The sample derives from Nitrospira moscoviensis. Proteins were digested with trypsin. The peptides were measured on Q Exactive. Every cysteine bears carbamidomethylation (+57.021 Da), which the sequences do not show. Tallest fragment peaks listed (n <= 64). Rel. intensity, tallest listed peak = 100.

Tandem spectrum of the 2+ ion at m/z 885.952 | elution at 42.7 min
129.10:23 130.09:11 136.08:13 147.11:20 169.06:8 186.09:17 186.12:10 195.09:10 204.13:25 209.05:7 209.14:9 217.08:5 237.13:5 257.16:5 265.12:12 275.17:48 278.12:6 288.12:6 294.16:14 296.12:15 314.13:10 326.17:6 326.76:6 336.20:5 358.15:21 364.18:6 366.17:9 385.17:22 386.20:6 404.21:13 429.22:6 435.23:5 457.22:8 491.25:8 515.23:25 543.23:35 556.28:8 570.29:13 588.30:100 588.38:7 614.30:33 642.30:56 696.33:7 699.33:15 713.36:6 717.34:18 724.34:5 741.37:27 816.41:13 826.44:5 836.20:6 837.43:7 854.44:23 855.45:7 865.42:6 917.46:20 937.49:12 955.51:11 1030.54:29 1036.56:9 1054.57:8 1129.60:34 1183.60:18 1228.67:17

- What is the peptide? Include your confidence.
    GQYGHVVLTVEPSEAGK (very high, 99%)

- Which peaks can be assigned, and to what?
  129.10: y1-H2O, 130.09: y1-NH3, 136.08: imm. Y, 147.11: y1, 169.06: b2-NH3, 186.09: b2, 186.12: y2-H2O, 195.09: GH internal, 204.13: y2, 209.14: HV-CO internal, 217.08: SE internal, 237.13: HV internal, 257.16: y3-H2O, 275.17: y3, 288.12: SEA internal, 294.16: GHV internal, 296.12: EPS-H2O internal, 314.13: EPS internal, 326.17: VEP internal, 336.20: HVV internal, 358.15: YGH internal, 385.17: PSEA internal, 386.20: y4-H2O, 404.21: y4, 457.22: YGHV internal, 491.25: y5, 515.23: a5, 543.23: b5, 570.29: y6-H2O, 588.30: y6, 614.30: a6, 642.30: b6, 699.33: y7-H2O, 717.34: y7, 724.34: b7-NH3, 741.37: b7, 816.41: y8, 837.43: b8-NH3, 854.44: b8, 917.46: y9, 937.49: b9-H2O, 955.51: b9, 1030.54: y10, 1036.56: b10-H2O, 1054.57: b10, 1129.60: y11, 1183.60: b11, 1228.67: y12